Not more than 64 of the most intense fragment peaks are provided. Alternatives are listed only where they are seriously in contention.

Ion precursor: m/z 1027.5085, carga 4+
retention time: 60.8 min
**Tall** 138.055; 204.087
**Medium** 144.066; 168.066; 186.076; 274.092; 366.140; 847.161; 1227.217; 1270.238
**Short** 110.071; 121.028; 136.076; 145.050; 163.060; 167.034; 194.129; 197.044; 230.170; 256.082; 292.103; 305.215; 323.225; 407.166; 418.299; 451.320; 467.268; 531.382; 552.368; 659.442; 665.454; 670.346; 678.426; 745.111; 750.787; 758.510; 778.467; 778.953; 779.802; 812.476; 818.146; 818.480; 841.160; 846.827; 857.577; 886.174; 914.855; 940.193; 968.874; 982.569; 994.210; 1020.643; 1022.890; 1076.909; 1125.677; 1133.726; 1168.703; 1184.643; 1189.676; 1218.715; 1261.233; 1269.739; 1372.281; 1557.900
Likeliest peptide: (tmtpro)-LLQVVYLHSNNITK(tmtpro) plus an N-glycan near 1857 Da; its composition is open - fairly high
Measured neutral mass: 4106.005 Da
Fragment ions: {"138.055": "ox HexNAc fragment", "204.087": "ox HexNAc", "168.066": "ox HexNAc-2H2O", "186.076": "ox HexNAc-H2O", "366.140": "ox HexHexNAc", "144.066": "ox HexNAc fragment", "274.092": "ox NeuAc-H2O", "1227.217": "Y1 2+", "818.480": "Y1 3+", "750.787": "Y0 3+", "857.577": "b5", "552.368": "y2", "451.320": "y1", "1020.643": "b6", "758.510": "b4", "1125.677": "Y0 2+", "418.299": "b1", "1133.726": "b7", "292.103": "ox NeuAc", "531.382": "b2", "659.442": "b3", "305.215": "intact tag", "110.071": "immonium H", "665.454": "y3", "886.174": "Y2 3+", "136.076": "immonium Y", "994.210": "Y4 3+", "940.193": "Y3 3+"}

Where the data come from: The sample was obtained from Homo sapiens. For digestion, trypsin was used. Precursors were fragmented using HCD; instrument: Orbitrap Ascend.